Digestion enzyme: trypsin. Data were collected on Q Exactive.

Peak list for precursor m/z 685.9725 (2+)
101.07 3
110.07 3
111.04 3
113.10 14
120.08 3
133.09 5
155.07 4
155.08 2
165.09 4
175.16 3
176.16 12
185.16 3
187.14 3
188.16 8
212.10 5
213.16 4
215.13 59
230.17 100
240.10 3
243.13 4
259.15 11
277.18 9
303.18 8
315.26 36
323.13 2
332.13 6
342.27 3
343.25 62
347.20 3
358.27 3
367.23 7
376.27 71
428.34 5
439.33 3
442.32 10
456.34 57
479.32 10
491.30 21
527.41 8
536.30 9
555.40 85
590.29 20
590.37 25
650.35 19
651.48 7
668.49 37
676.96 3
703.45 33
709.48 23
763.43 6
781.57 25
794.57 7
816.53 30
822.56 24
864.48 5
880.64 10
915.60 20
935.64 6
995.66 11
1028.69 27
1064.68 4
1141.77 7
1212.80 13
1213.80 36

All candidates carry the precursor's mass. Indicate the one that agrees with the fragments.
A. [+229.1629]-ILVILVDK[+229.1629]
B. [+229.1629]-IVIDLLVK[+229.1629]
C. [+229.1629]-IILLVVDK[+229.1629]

Choice A, [+229.1629]-ILVILVDK[+229.1629]. b and y ion matches: 14 for A, 7 for B and 10 for C.

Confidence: near certain, 99%
Assignments: 376.27 is y1; 491.30 is y2; 590.37 is y3; 703.45 is y4; 816.53 is y5; 915.60 is y6; 1028.69 is y7; 343.25 is b1; 456.34 is b2; 555.40 is b3; 668.49 is b4; 781.57 is b5; 880.64 is b6; 995.66 is b7; 315.26 is a1; 428.34 is a2; 527.41 is a3; 676.96 is precursor-H2O++; 185.16 is internal LV-CO; 213.16 is internal LV; 439.33 is internal LVIL; 230.17 is whole tag